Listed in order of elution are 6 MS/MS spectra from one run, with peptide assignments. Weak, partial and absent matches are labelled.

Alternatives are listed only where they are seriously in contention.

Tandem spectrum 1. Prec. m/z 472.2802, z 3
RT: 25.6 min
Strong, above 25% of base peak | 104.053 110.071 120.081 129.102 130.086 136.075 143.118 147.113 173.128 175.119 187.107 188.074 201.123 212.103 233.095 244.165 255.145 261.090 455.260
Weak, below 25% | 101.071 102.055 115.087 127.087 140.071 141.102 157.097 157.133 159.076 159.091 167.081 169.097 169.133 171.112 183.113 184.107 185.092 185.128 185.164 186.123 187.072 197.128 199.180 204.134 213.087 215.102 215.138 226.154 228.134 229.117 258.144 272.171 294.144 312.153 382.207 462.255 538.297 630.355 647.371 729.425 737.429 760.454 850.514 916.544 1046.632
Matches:
1. QTVAVGVIK[Carbamidomethyl]SVEK - tentative
Explained peaks: y1-H2O 129.102 | y1 147.113 | y1-NH3 130.086 | b2-H2O 212.103 | imm(E) 102.055 | a1 101.071 | b6-H2O 538.297 | y5 647.371 | b4-H2O 382.207 | y6 760.454 | y8 916.544 | y4 462.255 | y2-H2O 258.144 | b2-NH3 213.087 | b3-NH3 312.153

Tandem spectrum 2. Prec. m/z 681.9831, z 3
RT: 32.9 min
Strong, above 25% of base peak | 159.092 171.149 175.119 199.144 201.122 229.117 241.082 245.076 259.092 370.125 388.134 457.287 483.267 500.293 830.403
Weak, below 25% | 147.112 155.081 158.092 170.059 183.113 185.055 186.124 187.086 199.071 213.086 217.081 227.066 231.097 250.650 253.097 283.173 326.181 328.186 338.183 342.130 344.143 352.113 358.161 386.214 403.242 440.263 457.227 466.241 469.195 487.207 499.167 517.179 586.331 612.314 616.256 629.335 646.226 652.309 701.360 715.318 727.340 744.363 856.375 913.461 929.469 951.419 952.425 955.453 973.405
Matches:
1. VVEEEEEEVVEDEPGK[Carbamyl]R - good
Formula: C84H134N22O37
Precursor error: -0.3 ppm
Bonds covered: 10 of 16
Residues the ladder does not order: V9-E11, G15-K16
Explained peaks: y1 175.119 | y4 500.293 | a2 171.149 | y4-NH3 483.267 | internal EEE 388.134 | internal EEE-H2O 370.125 | b2 199.144 | internal VEE 358.161 | y1-NH3 158.092 | y4^2+ 250.650 | b6 715.318 | internal VEEE 487.207 | y6 744.363 | y7-NH3 856.375 | y5-NH3 612.314 | b3 328.186 | y5 629.335 | y3 403.242 | internal EEEE 517.179 | b4 457.227 | y3-NH3 386.214 | y8-NH3 955.453 | b8 973.405 | y6-NH3 727.340 | internal VED 344.143 | internal DEP 342.130 | internal PGK[Carbamyl] 326.181

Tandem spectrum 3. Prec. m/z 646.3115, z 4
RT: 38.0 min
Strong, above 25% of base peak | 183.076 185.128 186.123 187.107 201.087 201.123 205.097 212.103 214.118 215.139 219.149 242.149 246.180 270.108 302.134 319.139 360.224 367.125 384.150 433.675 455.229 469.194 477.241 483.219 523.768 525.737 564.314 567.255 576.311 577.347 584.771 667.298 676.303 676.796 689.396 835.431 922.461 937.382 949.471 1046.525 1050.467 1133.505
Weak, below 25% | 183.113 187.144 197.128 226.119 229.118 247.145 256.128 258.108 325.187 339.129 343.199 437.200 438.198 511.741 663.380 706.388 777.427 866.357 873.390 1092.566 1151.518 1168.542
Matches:
1. FVEMHHEALQ[Deamidated]EALPGDNVGFNVK - fair
2. FVEMHHEALQEALPGDNVGFNVK at M+1 - speculative
Explained peaks (best match): y5 564.314 | y10 1046.525 | internal PGD 270.108 | a2 219.149 | internal PGDN 384.150 | internal GFN 319.139 | internal PGDNV 483.219 | y9 949.471 | y10^2+ 523.768 | y2 246.180 | y3 360.224 | b11^2+ 676.796 | y3-NH3 343.199 | b2 247.145 | y7 777.427 | y21^2+ 1168.542 | y6 663.380

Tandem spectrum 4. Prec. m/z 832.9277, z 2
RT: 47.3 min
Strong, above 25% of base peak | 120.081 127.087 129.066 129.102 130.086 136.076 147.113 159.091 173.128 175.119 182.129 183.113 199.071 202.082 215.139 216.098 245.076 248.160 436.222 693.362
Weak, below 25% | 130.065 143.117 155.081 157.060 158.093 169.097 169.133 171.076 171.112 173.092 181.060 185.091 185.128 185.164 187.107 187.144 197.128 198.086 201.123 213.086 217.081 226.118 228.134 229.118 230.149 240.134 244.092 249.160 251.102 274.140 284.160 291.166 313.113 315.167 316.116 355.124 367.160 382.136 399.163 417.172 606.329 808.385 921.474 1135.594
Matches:
1. TNNSLTIIDSGIGMTK - firm
Formula: C69H121N19O26S
Precursor error: -2.5 ppm
Bonds covered: 10 of 15
Residues the ladder does not order: T1-N2, N3-S4, T6-I7, G11-I12, G13-M14
Explained peaks: b2 216.098 | y1-H2O 129.102 | y4 436.222 | y2 248.160 | y1 147.113 | y7 693.362 | y1-NH3 130.086 | b2-NH3 199.071 | y2-H2O 230.149 | b3-NH3 313.113 | y8 808.385 | b2-H2O 198.086 | y9 921.474 | internal GIG 228.134 | internal NSL 315.167 | y11 1135.594 | y6 606.329 | b4 417.172 | b4-H2O 399.163

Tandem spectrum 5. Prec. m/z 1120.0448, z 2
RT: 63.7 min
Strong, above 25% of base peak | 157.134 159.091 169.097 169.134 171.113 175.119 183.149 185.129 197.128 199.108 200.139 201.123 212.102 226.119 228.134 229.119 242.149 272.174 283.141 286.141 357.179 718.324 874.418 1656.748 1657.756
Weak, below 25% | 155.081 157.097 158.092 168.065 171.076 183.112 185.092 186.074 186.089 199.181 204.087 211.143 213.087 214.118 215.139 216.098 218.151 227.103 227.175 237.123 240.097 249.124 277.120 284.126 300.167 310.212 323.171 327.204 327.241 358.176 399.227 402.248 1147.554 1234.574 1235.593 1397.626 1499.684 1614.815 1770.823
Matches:
1. AIGIDLGTTYSC[Propionamide]VGVWQNDR - tentative
Explained peaks: y1 175.119 | a2 157.134 | b3 242.149 | b2 185.129 | internal GID 286.141 | imm(W) 159.091 | y5 718.324 | y14 13C 1657.756 | y7 874.418 | y14 1656.748 | y11 1397.626 | y1-NH3 158.092 | y10 1234.574 | internal IGID 399.227

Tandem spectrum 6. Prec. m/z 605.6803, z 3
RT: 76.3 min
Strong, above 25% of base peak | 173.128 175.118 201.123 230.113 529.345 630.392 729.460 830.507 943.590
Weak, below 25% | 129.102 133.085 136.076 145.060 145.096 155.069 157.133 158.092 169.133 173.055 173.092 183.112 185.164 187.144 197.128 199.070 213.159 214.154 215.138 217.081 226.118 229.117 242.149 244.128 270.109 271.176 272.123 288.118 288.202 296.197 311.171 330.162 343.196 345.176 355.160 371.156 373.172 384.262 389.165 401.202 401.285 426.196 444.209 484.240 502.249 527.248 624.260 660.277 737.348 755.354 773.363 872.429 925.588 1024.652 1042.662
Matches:
1. [Formyl]-SGVTATDLVLTVTQILR - fair
Explained peaks: y5 630.392 | y7 830.507 | y1 175.118 | y6 729.460 | y8 943.590 | internal TQ 230.113 | internal VT-CO 173.128 | internal VT 201.123 | y4 529.345 | y2 288.202 | b8 773.363 | y2-NH3 271.176 | y3 401.285 | internal LT-H2O 197.128 | internal TATD 389.165 | internal TA 173.092 | b5-H2O 426.196 | b8-H2O 755.354 | y8-H2O 925.588 | internal QI-CO 214.154 | b7 660.277 | b3 272.123 | b2 173.055 | a3 244.128 | internal LT-CO 187.144 | internal TQI 343.196 | internal TA-CO 145.096 | y1-NH3 158.092 | internal ATD 288.118 | internal LT 215.138 | a2 145.060 | b4-H2O 355.160 | internal DL 229.117 | b5 444.209 | b4 373.172 | internal TD 217.081 | b6-H2O 527.248 | internal LV-CO 185.164 | internal ATD-H2O 270.109 | internal LV 213.159 | internal VT-H2O 183.112 | y9 1042.662 | internal ATDL 401.202 | y3-NH3 384.262 | internal QI 242.149 | y9-H2O 1024.652 | internal TD-H2O 199.070 | a4 345.176 | b9 872.429

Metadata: The protease used was trypsin. Fragmentation method: HCD.